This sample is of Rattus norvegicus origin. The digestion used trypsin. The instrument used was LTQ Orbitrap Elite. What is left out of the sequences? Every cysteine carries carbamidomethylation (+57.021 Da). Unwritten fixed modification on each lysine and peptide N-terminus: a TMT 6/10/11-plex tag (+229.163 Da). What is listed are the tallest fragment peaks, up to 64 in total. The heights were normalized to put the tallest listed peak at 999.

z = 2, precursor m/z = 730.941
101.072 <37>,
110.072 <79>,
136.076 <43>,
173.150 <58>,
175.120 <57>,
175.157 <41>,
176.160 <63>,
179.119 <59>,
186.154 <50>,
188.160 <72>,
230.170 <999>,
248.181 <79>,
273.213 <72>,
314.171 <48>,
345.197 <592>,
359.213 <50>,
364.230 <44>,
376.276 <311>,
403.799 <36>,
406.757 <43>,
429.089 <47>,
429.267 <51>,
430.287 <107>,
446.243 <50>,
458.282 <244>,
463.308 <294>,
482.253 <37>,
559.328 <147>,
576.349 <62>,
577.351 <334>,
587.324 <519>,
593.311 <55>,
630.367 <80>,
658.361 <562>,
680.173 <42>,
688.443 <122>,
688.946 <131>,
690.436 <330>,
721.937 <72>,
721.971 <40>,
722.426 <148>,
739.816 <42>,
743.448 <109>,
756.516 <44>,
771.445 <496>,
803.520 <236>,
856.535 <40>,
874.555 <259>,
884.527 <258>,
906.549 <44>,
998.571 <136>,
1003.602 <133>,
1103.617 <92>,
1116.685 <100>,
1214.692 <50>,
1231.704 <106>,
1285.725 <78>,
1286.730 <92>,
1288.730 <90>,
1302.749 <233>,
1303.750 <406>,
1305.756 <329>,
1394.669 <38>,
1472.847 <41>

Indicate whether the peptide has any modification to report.
The answer is no.

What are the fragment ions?
* 230.170 = intact tag
* 314.171 = int(LEA)
* 345.197 = b1
* 376.276 = y1
* 429.267 = y6-17^2+
* 430.287 = a2
* 458.282 = b2
* 463.308 = y2
* 559.328 = a3
* 577.351 = y3
* 587.324 = b3
* 630.367 = a4
* 658.361 = b4
* 690.436 = y4
* 721.937 = p-18^2+
* 722.426 = p-17^2+
* 743.448 = a5
* 771.445 = b5
* 803.520 = y5
* 856.535 = a6
* 874.555 = y6
* 884.527 = b6
* 998.571 = b7
* 1003.602 = y7
* 1116.685 = y8

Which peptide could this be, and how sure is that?
DLEALLNSK (confidence 99%)

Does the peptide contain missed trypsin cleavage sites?
No missed sites.

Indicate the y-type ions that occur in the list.
y1, y2, y3, y4, y5, y6, y7 and y8.

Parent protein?
Prelamin-A/C (Lmna, P48679), residues 136 to 144; it is shared, with other genes numbering 1.